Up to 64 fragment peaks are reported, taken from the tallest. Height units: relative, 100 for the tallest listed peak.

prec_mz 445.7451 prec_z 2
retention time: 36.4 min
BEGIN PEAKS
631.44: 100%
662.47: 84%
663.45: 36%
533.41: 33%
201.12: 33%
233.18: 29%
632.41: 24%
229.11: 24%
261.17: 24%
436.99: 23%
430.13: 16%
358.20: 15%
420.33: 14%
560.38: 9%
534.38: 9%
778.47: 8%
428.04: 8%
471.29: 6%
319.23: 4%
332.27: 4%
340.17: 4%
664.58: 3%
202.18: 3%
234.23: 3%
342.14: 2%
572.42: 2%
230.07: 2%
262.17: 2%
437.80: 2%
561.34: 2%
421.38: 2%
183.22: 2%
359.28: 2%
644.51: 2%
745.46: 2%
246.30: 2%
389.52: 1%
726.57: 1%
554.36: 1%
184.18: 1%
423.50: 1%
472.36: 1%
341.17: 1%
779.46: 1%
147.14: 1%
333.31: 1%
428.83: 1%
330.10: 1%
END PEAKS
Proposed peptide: DLELTTAK
Confidence in the match: 99%
Other possibilities: n/a
Modified residues: none
Elemental formula: C38H67N9O15
Calculated monoisotopic mass: 889.4757 Da
Matched intensity: 53%
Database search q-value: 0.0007
Order taken from the database: D1-L2, T6-K8
Labelled peaks: 201.12: a2, 229.11: b2, 319.23: y3, 340.17: b3-H2O, 358.20: b3, 359.28: b3 isotope, 420.33: y4, 421.38: y4 isotope, 436.99: precursor-H2O²⁺, 471.29: b4, 472.36: b4 isotope, 533.41: y5, 534.38: y5 isotope, 572.42: b5, 662.47: y6, 663.45: y6 isotope

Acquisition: The sample originates from Clostridioides difficile 050-P50-2011. Recorded for this sample: material: cells (cytoplasmic proteome); genotype: wild type; treatment: high iron; dose: 15 µM iron; time: exponential growth phase; medium: Clostridium difficile minimal medium (CDMM). For digestion, trypsin was used. Instrument: LTQ Orbitrap Elite; fragmentation: CID. Low-resolution MS/MS; allow 0.5 m/z on fragment masses.